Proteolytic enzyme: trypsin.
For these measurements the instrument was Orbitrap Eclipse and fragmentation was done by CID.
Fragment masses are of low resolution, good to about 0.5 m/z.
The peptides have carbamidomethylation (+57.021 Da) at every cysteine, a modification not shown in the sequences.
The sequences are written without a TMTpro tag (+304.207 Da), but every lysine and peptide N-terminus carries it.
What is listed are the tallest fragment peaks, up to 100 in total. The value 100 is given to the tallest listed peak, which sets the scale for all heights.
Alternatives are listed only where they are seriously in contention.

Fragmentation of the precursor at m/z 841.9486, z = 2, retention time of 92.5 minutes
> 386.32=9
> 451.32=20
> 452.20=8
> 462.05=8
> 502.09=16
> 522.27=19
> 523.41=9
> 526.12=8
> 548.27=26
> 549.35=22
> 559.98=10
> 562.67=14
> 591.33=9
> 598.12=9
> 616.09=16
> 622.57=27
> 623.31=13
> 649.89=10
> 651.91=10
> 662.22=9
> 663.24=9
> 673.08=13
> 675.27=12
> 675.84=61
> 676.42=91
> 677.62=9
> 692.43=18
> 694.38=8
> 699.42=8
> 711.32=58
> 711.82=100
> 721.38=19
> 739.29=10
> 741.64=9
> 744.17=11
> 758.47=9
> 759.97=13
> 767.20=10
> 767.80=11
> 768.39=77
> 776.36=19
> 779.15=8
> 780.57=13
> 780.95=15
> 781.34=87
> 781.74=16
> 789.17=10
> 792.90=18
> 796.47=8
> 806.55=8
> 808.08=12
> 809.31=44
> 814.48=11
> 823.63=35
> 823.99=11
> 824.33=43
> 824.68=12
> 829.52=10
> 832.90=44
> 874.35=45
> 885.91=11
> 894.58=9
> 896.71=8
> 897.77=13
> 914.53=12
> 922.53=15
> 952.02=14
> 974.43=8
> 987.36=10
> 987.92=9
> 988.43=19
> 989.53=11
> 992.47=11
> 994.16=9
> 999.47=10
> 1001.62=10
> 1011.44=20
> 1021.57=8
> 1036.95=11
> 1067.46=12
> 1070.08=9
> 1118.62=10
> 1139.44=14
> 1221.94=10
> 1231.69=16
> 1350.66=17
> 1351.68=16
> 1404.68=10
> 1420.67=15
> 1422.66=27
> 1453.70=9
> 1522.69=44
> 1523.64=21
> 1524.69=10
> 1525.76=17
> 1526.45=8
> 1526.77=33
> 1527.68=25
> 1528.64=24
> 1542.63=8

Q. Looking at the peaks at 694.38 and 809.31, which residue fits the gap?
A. Here the gap is 114.93, a match for aspartate (D) with its residue mass of 115.03.

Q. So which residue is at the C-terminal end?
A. Arginine, R.

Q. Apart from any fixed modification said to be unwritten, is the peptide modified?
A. Nope.

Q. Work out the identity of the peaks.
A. y(4)+ (462.05), y(5)+ (591.33), y(6)+ (662.22), y(8)+ (874.35), y(10)+ (1118.62), y(10)++ (559.98), y(11)+ (1231.69), b(3)+ (694.38), b(4)+ (809.31), b(5)+ (922.53), b(6)+ (1021.57), b(9)+ (1350.66), b(3)-H2O+ (676.42), a(5)+ (894.58), precursor-H2O++ (832.90), b(3)-H2O+ iso1 (677.62), b(9)+ iso1 (1351.68)

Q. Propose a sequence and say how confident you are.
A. FIEDLVAEESAR (prob. 99%)

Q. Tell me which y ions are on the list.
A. y4, y5, y6, y8, y10 and y11.